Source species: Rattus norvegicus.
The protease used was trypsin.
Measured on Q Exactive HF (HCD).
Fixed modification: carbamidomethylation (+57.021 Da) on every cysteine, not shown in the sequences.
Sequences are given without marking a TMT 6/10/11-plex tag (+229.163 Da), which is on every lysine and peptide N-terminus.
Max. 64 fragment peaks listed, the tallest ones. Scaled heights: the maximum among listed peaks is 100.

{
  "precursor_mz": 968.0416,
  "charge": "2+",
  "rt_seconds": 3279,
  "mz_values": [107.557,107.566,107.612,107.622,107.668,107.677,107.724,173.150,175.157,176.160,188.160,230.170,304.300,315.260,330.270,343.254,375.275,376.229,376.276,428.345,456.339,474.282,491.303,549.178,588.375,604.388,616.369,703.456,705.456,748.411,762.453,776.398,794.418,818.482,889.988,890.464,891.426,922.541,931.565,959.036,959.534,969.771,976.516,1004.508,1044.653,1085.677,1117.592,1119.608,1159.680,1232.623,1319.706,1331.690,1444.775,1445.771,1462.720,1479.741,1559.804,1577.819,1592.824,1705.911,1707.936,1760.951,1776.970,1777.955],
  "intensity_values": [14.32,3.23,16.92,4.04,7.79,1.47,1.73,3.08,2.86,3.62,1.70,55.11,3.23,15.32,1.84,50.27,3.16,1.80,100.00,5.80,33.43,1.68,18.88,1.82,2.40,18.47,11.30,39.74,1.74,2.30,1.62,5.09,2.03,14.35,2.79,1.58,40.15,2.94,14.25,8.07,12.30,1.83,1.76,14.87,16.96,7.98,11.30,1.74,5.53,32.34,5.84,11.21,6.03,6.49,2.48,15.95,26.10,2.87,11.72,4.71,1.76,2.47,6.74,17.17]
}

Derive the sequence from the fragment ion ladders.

The precursor at m/z 968.0416 with charge 2+ has a neutral mass of 1934.069 Da.

Beginning at water plus a proton (19.018), read the y ions from the C-terminus:
y1 376.276: +357.258 = K(+229.16)
y2 491.303: +115.027 = D
y3 604.388: +113.085 = L/I
y4 703.456: +99.068 = V
y5 818.482: +115.026 = D
y6 931.565: +113.083 = L/I
y7 1044.653: +113.088 = L/I
y8 1159.680: +115.027 = D
y9 1319.706: +160.026 = C(+57.02)
y10 1479.741: +160.035 = C(+57.02)
y11 1592.824: +113.083 = L/I
The last y ion falls 342.25 short of MH+, which corresponds to L/I with the terminal +229.16

b-ion ladder, read starting at the N-terminus, from a single proton (1.007):
b1 343.254: +342.247 = L/I with the terminal +229.16
b2 456.339: +113.085 = L/I
b3 616.369: +160.030 = C(+57.02)
b4 776.398: +160.029 = C(+57.02)
b5 891.426: +115.028 = D
b6 1004.508: +113.082 = L/I
b7 1117.592: +113.084 = L/I
b8 1232.623: +115.031 = D
b9 1331.690: +99.067 = V
b10 1444.775: +113.085 = L/I
b11 1559.804: +115.029 = D
Subtract the last b ion from the whole peptide (MH+, less water): 357.26 = K(+229.16)

For the matched peptide, LICCDILDVLDK, the calculated mass is 1934.062 Da. These steps cannot tell L from I.

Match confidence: very strong
Fragment matches: y1 at 376.276 | intact tag at 230.170 | b1 at 343.254 | b5 at 891.426 | y4 at 703.456 | b2 at 456.339 | b8 at 1232.623 | b11 at 1559.804 | y2 at 491.303 | y3 at 604.388 | y7 at 1044.653 | y10 at 1479.741 | a1 at 315.260 | b6 at 1004.508 | y5 at 818.482 | y6 at 931.565 | precursor-NH3++ at 959.534 | y11 at 1592.824 | b3 at 616.369 | b7 at 1117.592 | b9 at 1331.690 | precursor-H2O++ at 959.036 | b10 13C at 1445.771 | b10 at 1444.775 | y9 at 1319.706 | a2 at 428.345 | y8 at 1159.680 | b4 at 776.398 | y10-NH3 at 1462.720 | a3 at 588.375 | internal-ICCD at 549.178 | a6 at 976.516